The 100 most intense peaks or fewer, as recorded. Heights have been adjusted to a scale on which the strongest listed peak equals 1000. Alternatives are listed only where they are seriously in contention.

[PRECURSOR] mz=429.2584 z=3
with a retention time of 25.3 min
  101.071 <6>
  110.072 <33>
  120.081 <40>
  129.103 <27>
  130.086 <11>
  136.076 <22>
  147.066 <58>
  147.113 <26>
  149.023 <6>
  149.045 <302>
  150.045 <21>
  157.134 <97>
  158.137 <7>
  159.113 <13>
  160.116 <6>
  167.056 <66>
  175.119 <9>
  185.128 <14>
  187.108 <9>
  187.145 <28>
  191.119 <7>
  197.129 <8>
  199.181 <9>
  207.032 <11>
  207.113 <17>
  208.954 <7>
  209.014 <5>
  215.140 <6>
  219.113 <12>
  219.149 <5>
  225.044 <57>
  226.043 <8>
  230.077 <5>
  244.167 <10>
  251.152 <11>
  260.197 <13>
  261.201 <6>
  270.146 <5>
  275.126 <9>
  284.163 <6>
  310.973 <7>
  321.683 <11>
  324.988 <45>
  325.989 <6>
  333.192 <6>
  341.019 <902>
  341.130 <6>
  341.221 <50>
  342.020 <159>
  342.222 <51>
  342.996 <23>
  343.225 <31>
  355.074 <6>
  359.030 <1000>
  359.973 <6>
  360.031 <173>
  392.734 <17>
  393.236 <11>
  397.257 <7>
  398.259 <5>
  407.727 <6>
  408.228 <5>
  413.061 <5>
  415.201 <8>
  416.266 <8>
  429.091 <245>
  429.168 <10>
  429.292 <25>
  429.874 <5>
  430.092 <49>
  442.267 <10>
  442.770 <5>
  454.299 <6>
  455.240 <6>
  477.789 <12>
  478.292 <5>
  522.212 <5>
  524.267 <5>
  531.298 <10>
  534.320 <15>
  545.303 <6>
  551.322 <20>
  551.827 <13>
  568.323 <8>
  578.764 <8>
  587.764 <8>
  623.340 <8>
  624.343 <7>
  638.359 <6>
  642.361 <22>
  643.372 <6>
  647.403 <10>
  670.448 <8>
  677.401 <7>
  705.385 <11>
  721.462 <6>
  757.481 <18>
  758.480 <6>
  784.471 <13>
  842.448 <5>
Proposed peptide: AIFAVHLHHLK
Posterior probability: 90%
Modified residues: none; Calculated mass: 1284.7455 Da; Explained intensity: 10%; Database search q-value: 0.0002; Species: Saccharomyces cerevisiae; Neutral mass: 1284.753 Da; Order taken from the database: A1-I2
Peak identities: a2 (157.134) | imm(F) (120.081) | imm(H) (110.072) | y1-H2O (129.103) | y1 (147.113) | y9^2+ (551.322) | y6^2+ (392.734) | y4 (534.320) | b2 (185.128) | y9^2+ iso1 (551.827) | y2 (260.197) | y6 (784.471) | y8^2+ (477.789) | y1-NH3 (130.086) | y6^2+ iso1 (393.236) | y7^2+ (442.267) | y5 (647.403) | a2 iso1 (158.137) | y3 (397.257) | y7^2+ iso1 (442.770) | y8^2+ iso1 (478.292)

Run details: Sample from Saccharomyces cerevisiae. Sample details: material: mitochondria; genotype: wild type; method: Orbitrap Exploris 480, DDA positive mode. For digestion, trypsin was used. The data were collected using HCD fragmentation.